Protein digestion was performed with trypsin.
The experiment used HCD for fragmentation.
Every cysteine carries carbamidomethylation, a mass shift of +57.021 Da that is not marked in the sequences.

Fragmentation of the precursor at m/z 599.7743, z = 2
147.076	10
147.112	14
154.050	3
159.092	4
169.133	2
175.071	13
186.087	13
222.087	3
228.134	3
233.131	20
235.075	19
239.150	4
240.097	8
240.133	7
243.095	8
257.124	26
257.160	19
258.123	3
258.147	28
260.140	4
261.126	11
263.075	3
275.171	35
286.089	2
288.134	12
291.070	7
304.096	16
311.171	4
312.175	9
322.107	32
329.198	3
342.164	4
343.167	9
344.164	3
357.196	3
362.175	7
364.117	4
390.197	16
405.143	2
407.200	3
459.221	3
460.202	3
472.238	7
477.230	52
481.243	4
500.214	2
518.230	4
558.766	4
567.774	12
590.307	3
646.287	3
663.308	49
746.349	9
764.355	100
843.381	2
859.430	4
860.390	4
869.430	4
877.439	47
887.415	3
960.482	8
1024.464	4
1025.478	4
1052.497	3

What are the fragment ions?
147.112: y1+ | 275.171: y2+ | 390.197: y3+ | 477.230: y4+ | 663.308: y5+ | 764.355: y6+ | 877.439: y7+ | 175.071: b2+ | 322.107: b3+ | 257.160: y2-H2O+ | 258.147: y2-NH3+ | 459.221: y4-H2O+ | 460.202: y4-NH3+ | 646.287: y5-NH3+ | 746.349: y6-H2O+ | 859.430: y7-H2O+ | 960.482: y8-CH4SO+ | 304.096: b3-H2O+ | 472.238: b5-CH4SO+ | 518.230: b5-H2O+ | 147.076: a2+ | 567.774: p-CH4SO++ | 233.131: internal-M[Oxidation]I-CO | 235.075: internal-SM[Oxidation] | 260.140: internal-TW-CO | 261.126: internal-M[Oxidation]I | 288.134: internal-TW | 344.164: internal-M[Oxidation]IT-H2O | 362.175: internal-M[Oxidation]IT | 159.092: Imm-W

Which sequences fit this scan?
SSM[Oxidation]ITWSDQK, firm

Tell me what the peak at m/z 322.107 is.
m/z 322.107 represents b3+, namely the first 3 residues (SSM), charge 1+.

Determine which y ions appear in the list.
y1, y2, y3, y4, y5, y6 and y7.

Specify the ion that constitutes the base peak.
m/z 764.355: y6+, the last 6 residues (TWSDQK), charge 1+.

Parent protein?
Penicillin-binding protein activator LpoB (B9G79_17215, A0A1Z3NCI4, Bdellovibrio bacteriovorus), residues 177 to 186.